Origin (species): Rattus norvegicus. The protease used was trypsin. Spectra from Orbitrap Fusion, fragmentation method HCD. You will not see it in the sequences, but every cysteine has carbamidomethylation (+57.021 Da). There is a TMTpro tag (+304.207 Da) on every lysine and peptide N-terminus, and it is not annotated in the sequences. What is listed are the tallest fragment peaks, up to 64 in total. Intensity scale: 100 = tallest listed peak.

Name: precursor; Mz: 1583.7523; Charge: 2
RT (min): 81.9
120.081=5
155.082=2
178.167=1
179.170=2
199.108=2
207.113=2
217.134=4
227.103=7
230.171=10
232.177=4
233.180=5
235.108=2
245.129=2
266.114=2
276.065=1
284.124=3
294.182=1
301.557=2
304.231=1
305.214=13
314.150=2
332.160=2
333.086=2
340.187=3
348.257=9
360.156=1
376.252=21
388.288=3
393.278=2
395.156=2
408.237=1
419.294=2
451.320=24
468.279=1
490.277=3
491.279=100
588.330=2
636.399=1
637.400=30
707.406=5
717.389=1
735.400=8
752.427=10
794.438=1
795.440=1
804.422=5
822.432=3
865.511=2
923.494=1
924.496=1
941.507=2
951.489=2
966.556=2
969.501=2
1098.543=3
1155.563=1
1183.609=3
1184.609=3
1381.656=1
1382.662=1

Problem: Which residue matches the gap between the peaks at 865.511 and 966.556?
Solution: Gap 101.045: threonine (T), residue mass 101.048.

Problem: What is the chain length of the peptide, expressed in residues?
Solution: Peptide length = 22 residues.

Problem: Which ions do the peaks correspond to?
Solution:
491.279,b2
637.400,y2
451.320,y1
376.252,b1
305.214,tag ion
752.427,y3
348.257,a1
735.400,b4
227.103,PE internal
804.422,b5-18
120.081,imm(F)
707.406,a4
217.134,PF-28 internal
1098.543,b7
822.432,b5
1184.609,y7 iso1
284.124,EGP internal
1183.609,y7
340.187,PEI internal
332.160,PFS internal
588.330,b3
941.507,a6
314.150,PFS-18 internal
199.108,PE-28 internal
245.129,PF internal
865.511,y4
333.086,CDG internal
966.556,y5
969.501,b6
951.489,b6-18
235.108,FS internal
155.082,GP internal
207.113,FS-28 internal
266.114,EGP-18 internal
276.065,DC internal
1382.662,b10 iso1
717.389,b4-18
360.156,DPF internal
1155.563,b8
1381.656,b10
794.438,a5

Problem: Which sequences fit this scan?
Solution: ADPFSFEGPEIVDCDGCTIDWK - secure, 99%